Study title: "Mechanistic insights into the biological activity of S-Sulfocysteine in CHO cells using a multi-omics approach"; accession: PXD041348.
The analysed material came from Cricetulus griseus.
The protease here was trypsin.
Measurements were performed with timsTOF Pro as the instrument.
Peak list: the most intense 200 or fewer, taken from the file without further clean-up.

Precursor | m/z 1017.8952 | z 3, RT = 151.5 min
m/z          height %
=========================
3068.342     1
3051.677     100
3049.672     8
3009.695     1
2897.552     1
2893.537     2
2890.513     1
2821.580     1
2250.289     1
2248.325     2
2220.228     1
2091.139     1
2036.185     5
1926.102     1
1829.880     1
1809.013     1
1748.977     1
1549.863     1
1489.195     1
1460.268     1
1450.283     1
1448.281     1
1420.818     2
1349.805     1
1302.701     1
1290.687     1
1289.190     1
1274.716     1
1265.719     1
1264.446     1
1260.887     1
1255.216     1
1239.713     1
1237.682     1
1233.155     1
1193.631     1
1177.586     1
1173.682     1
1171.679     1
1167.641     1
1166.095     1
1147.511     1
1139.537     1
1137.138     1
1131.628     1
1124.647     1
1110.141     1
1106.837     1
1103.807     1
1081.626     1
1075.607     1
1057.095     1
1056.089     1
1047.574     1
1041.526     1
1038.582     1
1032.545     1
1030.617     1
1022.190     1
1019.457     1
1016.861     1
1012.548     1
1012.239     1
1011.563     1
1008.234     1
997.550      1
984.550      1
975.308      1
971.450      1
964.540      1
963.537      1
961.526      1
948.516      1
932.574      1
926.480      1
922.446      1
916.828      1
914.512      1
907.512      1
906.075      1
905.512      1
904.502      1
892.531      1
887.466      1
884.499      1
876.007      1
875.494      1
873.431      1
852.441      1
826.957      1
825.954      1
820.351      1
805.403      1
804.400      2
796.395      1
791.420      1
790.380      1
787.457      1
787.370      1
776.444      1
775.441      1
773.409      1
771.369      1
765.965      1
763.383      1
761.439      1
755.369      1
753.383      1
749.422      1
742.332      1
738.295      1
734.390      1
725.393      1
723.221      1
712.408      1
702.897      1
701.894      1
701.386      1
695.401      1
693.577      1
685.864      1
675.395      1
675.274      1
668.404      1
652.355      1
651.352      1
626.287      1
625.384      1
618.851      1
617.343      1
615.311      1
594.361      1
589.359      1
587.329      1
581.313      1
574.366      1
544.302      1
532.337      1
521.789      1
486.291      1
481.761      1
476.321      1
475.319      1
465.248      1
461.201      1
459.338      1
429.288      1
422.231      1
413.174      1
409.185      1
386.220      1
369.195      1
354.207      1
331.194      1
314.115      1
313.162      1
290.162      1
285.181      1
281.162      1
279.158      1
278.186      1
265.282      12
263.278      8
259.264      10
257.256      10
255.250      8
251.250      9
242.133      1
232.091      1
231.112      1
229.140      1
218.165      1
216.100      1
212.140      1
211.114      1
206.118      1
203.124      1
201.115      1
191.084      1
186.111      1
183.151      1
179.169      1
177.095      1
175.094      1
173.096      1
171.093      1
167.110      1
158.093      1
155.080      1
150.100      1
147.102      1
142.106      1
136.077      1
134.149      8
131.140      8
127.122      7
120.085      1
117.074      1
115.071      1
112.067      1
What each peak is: 804.40 [y8], 618.85 [y9^2+], 675.40 [y10^2+], 1420.82 [y11], 1549.86 [y12], 775.44 [y12^2+], 825.95 [y13^2+], 875.49 [y14^2+], 997.55 [y16^2+], 2091.14 [y17], 1289.19 [y23^2+], 475.32 [b2], 532.34 [b3], 589.36 [b4], 791.42 [b6], 904.50 [b7], 961.53 [b8], 1302.70 [b11], 1124.65 [b17^2+], 158.09 [y1-NH3], 787.37 [y8-NH3], 773.41 [b6-H2O], 3051.68 [precursor], 136.08 [Imm-Y], 127.12 [tag reporter], 131.14 [tag reporter], 134.15 [tag reporter], 476.32 [b2 M+1], 805.40 [y8 M+1], 905.51 [b7 M+1]
Peptide: (tmtpro)-GIGGSDLGPLMVTEALK(tmtpro)PYASGGPR
ID confidence: 0.90
Alternative assignments: n/a
Calculated mass: 3050.6720 Da; Precursor error: -2.7 ppm; Intensity explained: 56%; Backbone bonds with an ion: 14 of 24; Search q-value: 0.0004; Termini: one end was not made by the enzyme; Order taken from the database: G1-I2, S5-D6, L10-M11, P18-R25